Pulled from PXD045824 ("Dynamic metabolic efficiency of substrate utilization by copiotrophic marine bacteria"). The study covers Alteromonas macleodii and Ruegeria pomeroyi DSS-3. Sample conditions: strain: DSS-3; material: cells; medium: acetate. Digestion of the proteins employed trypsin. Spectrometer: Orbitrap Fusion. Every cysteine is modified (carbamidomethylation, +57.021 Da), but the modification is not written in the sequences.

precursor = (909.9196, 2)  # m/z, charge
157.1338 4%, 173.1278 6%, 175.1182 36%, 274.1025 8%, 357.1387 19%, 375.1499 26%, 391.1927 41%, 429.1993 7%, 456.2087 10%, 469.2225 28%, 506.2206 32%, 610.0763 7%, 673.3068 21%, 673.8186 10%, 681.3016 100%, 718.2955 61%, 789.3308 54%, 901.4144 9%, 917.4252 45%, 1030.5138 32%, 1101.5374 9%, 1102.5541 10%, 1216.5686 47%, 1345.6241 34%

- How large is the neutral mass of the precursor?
  With 1.00728 as the proton mass, (m/z − 1.00728) × 2 = 1817.825 Da.

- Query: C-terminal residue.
  Arginine [R].

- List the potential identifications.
  TGDTVEGEIKAPDDSER
How sure: 0.99

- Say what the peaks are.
  175.1182 y1, 274.1025 b3, 357.1387 b4-H2O, 375.1499 b4, 391.1927 y3, 429.1993 internal EGEI, 456.2087 b5-H2O, 506.2206 y4, 673.3068 y12++, 718.2955 y6, 789.3308 b8, 901.4144 precursor-NH3++, 917.4252 y8, 1030.5138 b10, 1101.5374 b11, 1216.5686 y11, 1345.6241 y12

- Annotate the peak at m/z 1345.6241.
  m/z: 1345.6241 | Ion: y12 | Description: the last 12 residues (EGEIKAPDDSER), charge 1+

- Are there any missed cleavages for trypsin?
  1 (after K10).